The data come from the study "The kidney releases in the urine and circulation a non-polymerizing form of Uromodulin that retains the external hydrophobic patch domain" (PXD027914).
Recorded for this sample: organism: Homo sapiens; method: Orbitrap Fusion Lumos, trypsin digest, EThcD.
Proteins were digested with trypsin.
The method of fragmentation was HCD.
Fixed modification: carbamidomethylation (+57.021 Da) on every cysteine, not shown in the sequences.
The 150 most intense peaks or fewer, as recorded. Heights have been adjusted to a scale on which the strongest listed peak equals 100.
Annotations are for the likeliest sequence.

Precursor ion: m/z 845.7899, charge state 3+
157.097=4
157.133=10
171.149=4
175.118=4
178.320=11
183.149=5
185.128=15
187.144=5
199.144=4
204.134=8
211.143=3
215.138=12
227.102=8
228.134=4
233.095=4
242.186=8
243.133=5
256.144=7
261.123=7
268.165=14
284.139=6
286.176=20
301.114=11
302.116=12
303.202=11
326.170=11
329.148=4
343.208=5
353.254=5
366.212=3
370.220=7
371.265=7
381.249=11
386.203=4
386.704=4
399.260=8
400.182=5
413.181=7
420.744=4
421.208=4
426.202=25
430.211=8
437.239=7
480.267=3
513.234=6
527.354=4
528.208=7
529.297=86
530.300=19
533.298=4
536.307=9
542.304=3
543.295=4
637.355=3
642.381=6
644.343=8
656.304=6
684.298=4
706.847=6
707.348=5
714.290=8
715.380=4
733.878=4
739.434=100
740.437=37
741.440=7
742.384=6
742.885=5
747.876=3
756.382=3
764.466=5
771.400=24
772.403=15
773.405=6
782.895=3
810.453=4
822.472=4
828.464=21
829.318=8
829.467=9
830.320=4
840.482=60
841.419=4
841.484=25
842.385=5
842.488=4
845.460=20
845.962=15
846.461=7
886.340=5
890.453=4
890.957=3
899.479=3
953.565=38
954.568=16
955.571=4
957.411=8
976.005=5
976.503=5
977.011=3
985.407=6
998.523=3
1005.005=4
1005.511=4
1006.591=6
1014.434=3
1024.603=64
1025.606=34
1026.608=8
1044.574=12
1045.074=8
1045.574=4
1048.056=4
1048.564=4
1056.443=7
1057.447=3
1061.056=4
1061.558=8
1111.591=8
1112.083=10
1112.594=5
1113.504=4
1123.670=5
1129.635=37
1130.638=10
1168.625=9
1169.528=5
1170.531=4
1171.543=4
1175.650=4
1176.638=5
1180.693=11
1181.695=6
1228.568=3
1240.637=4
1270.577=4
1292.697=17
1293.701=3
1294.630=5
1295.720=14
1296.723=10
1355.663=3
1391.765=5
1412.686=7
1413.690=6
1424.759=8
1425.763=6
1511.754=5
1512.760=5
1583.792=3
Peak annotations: internal-GV at 157.097, a2 at 157.133, internal-PL-CO at 183.149, b2 at 185.128, internal-TL-CO at 187.144, y2 at 204.134, internal-PL at 211.143, internal-TL at 215.138, internal-PE at 227.102, internal-GVA at 228.134, internal-LK at 242.186, y5-H2O^2 at 256.144, b3-H2O at 268.165, internal-PW at 284.139, b3 at 286.176, internal-PGM(ox) at 302.116, y3 at 303.202, internal-PEV at 326.170, y7^2 at 370.220, a4 at 371.265, b4-H2O at 381.249, b4 at 399.260, internal-PWE at 413.181, y8^2 at 420.744, internal-KPGM(ox) at 430.211, internal-PLPE at 437.239, b5 at 527.354, internal-PWED at 528.208, y5 at 529.297, y5 isotope at 530.300, internal-PLPEV at 536.307, y6 at 642.381, internal-PWEDGV at 684.298, b13^2 at 706.847, b13^2 isotope at 707.348, internal-PGM(ox)PWE at 714.290, y7 at 739.434, y7 isotope at 740.437, y7 2nd isotope at 741.440, b14^2 at 756.382, b8-CH4SO at 764.466, b15-H2O^2 at 782.895, b8-H2O at 810.453, y8-H2O at 822.472, b8 at 828.464, b8 isotope at 829.467, y8 at 840.482, y8 isotope at 841.484, y8 2nd isotope at 842.488, b17-NH3^2 at 890.453, b17-NH3^2 isotope at 890.957, y9 at 953.565, y9 isotope at 954.568, y9 2nd isotope at 955.571, y19^2 at 1005.005, y19^2 isotope at 1005.511, y10-H2O at 1006.591, y10 at 1024.603, y10 isotope at 1025.606, y10 2nd isotope at 1026.608, b10 at 1111.591, b10 isotope at 1112.594, y11 at 1123.670, b11-CH4SO at 1176.638, y12 at 1180.693, y12 isotope at 1181.695, b11 at 1240.637, y13 at 1295.720, y13 isotope at 1296.723, b12 at 1355.663, b13 at 1412.686, b13 isotope at 1413.690, y14 at 1424.759, y14 isotope at 1425.763, b14 at 1511.754, b14 isotope at 1512.760
Matches:
1) LATLKPGM(ox)PWEDGVALTPLPEVGK, 99%
Formula: C116H187N27O34S | Monoisotopic mass: 2534.3454 Da | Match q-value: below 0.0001 | Order taken from the database: L1-A2, P6-M8, P9-W10, P20-E21, G23-K24